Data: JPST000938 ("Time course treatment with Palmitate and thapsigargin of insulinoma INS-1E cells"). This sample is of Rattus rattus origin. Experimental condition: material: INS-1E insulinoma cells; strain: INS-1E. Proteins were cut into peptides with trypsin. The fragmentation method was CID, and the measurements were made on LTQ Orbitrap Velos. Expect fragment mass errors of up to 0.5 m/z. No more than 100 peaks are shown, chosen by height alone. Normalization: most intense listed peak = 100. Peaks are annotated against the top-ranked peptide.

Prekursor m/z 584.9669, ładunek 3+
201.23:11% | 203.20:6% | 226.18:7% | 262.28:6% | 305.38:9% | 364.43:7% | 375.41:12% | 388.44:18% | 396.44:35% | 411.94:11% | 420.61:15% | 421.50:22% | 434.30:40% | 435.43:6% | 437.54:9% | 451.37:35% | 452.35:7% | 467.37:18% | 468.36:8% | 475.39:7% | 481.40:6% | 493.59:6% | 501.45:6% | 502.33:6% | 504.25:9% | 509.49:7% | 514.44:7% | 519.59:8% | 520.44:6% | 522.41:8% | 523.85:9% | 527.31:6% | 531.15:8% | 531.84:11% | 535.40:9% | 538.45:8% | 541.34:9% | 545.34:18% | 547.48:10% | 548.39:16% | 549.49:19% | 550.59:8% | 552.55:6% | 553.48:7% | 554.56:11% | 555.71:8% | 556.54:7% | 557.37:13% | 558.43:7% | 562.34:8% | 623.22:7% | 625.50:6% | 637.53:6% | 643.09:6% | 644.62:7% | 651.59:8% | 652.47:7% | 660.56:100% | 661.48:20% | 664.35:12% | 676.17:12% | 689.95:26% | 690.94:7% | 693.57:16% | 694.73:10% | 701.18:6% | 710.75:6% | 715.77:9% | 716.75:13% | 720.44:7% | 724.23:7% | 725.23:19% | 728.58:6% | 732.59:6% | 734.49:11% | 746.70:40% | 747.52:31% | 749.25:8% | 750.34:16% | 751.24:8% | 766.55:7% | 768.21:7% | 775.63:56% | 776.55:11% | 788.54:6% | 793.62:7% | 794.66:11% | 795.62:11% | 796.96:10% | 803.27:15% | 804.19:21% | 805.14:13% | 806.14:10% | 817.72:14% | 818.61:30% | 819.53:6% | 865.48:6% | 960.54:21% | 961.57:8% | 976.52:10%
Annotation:
y2 262.28
y3 375.41
b1 434.30
b1 13C 435.43
y4 504.25
b7++ 545.34
b2 547.48
b8++ 625.50
y11++ 660.56
y5 664.35
b9++ 689.95
b10++ 746.70
b6 960.54
b6 13C 961.57
Putative peptide: (+304.21)-ELREGAEC(+57.02)ELSR (0.90)
Mods: an iTRAQ 8-plex tag on the N-terminus and carbamidomethylation on C8
Mass error: +0.6 ppm
Backbone bonds with an ion: 7 of 11
From protein: Stromal interaction molecule 2 (Stim2, A0A8I6A6S4)
Measured neutral mass: 1751.879 Da